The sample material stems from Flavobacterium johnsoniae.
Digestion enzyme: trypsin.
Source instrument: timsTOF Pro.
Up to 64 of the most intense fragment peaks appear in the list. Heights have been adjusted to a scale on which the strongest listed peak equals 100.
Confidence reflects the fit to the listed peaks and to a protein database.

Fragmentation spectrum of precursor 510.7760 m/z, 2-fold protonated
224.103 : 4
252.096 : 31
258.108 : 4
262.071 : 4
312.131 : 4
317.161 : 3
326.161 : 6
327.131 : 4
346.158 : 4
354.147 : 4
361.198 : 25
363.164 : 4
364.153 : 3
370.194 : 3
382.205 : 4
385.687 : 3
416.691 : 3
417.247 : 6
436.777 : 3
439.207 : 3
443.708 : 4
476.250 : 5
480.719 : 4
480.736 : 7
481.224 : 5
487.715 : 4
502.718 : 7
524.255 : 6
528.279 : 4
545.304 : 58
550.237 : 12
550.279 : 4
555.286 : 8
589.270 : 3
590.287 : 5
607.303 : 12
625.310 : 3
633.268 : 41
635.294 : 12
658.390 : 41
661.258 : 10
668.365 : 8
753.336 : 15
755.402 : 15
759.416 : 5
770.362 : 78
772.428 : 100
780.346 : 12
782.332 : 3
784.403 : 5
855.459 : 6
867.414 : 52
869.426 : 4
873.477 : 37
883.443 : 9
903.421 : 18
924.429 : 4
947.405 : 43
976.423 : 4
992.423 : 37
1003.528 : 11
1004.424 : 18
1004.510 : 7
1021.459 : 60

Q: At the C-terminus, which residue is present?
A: R (arginine).

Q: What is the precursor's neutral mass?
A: With 1.00728 as the proton mass, (m/z − 1.00728) × 2 = 1019.537 Da.

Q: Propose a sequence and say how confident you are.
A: FTNLQELR - near certain, 99%

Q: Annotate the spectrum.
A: 417.247 y3+; 545.304 y4+; 658.390 y5+; 772.428 y6+; 873.477 y7+; 363.164 b3+; 476.250 b4+; 528.279 y4-NH3+; 755.402 y6-NH3+; 855.459 y7-H2O+

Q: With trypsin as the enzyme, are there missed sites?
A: Zero.

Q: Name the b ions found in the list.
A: b3 and b4.

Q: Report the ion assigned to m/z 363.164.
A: m/z 363.164, ion b3+, the first 3 residues (FTN), charge 1+.

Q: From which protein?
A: SusC/RagA family TonB-linked outer membrane protein (BKM63_18920, A0A1J7BQE2), residues 290 to 297 (not unique: other genes encoding it, 1).